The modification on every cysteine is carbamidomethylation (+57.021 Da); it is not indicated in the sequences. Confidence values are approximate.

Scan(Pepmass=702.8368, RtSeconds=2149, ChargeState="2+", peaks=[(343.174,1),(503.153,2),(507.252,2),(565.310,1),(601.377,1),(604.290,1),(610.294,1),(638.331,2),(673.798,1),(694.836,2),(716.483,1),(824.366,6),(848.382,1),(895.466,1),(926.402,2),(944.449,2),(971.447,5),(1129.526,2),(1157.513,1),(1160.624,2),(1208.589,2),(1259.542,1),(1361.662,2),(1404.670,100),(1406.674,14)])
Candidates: {"RADFNYGFWTK": "90%"}
Mods: none
Elemental formula: C67H89N17O17
Calculated mass: 1403.6622 Da
Bonds covered: 6 of 10
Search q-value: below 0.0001
From protein: Alpha/beta hydrolase fold protein (Fjoh_3736, A5FDH2)
Protein positions: 165-175
Organism: Flavobacterium johnsoniae
Peak assignments: y5 (638.331) | b3 (343.174) | b5 (604.290) | b7 (824.366) | b8 (971.447) | b9 (1157.513) | a9 (1129.526) | p (1404.670)

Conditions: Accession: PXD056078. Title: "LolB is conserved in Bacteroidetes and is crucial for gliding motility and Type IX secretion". Sample: Flavobacterium johnsoniae. Peptides were generated by digestion with trypsin. The data come from timsTOF Pro.